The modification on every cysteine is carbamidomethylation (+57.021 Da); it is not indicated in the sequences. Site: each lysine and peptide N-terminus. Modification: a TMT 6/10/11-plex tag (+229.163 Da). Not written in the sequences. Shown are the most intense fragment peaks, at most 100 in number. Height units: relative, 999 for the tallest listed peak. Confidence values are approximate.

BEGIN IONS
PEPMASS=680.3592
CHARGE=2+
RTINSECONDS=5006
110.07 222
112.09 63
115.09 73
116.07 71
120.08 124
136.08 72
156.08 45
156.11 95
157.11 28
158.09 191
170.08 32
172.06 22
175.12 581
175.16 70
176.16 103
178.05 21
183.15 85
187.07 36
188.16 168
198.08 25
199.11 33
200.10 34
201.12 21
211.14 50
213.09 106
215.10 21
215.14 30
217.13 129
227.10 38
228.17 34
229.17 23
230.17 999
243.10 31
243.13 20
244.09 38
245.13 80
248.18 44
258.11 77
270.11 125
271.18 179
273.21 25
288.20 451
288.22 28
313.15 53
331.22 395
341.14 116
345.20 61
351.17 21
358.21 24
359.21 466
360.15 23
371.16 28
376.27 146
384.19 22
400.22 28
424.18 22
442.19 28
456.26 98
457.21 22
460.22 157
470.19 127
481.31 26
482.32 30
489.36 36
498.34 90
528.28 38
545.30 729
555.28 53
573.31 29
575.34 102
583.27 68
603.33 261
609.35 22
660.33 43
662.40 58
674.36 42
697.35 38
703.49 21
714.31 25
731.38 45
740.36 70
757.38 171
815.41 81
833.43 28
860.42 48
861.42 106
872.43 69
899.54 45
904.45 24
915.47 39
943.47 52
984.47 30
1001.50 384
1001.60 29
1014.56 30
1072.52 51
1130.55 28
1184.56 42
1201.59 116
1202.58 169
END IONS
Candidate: EPFPDGAELR
How sure: confident
PTMs: only the fixed ones; Molecular formula: C58[13C]4H95N14[15N]O19; Theoretical neutral mass: 1358.7033 Da; Precursor error: +0.4 ppm; Share of listed intensity explained: 67%; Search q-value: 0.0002; Organism: Homo sapiens; Measured neutral mass: 1358.704 Da
Ion assignments: imm. R-NH3 at 112.09; imm. F at 120.08; y1-H2O at 157.11; y1-NH3 at 158.09; y1 at 175.12; int(PD) at 213.09; int(EL-CO) at 215.14; int(PF-CO) at 217.13; intact tag at 230.17; int(EL) at 243.13; int(DGA) at 244.09; int(PF) at 245.13; int(GAE) at 258.11; int(PDG) at 270.11; y2-NH3 at 271.18; y2 at 288.20; a1 at 331.22; int(PDGA) at 341.14; b1 at 359.21; int(FPD) at 360.15; y3-NH3 at 400.22; b2 at 456.26; int(PFPD) at 457.21; int(PDGAE) at 470.19; y5-NH3 at 528.28; y5 at 545.30; a3 at 575.34; int(PDGAEL) at 583.27; b3 at 603.33; y6 at 660.33; y7-NH3 at 740.36; y7 at 757.38; b5 at 815.41; b6 at 872.43; y8 at 904.45; a7 at 915.47; b7 at 943.47; y9-NH3 at 984.47; y9 at 1001.50; b8 at 1072.52
Likely also present: DDITGEPLIR, charge 2, m/z 679.38; its peaks: b2 at 460.22; y4 at 498.34; b3 at 573.31; b4 at 674.36; b5 at 731.38; b6 at 860.42

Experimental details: Species sampled: Homo sapiens. Recorded for this sample: strain: KKU-100; material: biliary tract cancer cells; extract: whole proteome. The sample was digested using trypsin. What were the spectra measured on? Q Exactive.